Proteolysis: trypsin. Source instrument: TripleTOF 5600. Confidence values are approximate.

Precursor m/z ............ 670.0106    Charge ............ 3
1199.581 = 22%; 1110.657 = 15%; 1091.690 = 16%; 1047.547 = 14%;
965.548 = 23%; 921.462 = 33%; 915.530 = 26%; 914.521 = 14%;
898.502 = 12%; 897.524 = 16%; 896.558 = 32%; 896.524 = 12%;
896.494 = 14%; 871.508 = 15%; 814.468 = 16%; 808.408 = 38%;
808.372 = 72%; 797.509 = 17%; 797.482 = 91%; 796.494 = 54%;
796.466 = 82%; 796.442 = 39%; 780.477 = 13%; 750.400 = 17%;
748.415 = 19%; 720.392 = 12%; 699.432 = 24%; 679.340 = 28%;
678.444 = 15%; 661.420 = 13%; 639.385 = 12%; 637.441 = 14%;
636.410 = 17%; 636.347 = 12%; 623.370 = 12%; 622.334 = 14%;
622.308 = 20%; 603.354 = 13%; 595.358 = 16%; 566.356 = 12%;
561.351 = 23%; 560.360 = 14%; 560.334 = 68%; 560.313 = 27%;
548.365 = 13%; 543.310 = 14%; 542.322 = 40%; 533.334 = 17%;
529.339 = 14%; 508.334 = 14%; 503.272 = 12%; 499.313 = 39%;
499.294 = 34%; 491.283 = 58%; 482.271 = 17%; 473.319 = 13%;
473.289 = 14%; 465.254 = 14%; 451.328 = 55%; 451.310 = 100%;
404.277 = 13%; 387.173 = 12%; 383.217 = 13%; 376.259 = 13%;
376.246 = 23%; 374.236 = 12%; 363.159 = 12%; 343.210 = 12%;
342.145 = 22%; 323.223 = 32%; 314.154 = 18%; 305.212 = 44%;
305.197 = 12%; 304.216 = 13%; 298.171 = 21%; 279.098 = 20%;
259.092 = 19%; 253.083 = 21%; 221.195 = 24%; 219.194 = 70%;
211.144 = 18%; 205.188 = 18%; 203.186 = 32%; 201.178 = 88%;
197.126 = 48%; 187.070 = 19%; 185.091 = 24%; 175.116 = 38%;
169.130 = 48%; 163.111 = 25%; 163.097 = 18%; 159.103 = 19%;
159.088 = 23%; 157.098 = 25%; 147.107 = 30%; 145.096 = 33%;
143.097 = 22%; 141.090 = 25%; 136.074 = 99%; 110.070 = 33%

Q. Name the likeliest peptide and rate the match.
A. [iTRAQ8plex]-ADMGELYDMNLK[iTRAQ8plex] - firm

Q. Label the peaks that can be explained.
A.
* 451.310 = y1
* 678.444 = y3
* 376.246 = b1
* 491.283 = b2
* 622.308 = b3
* 679.340 = b4
* 808.372 = b5
* 921.462 = b6
* 661.420 = y3-NH3
* 136.074 = immonium Y
* 305.212 = whole tag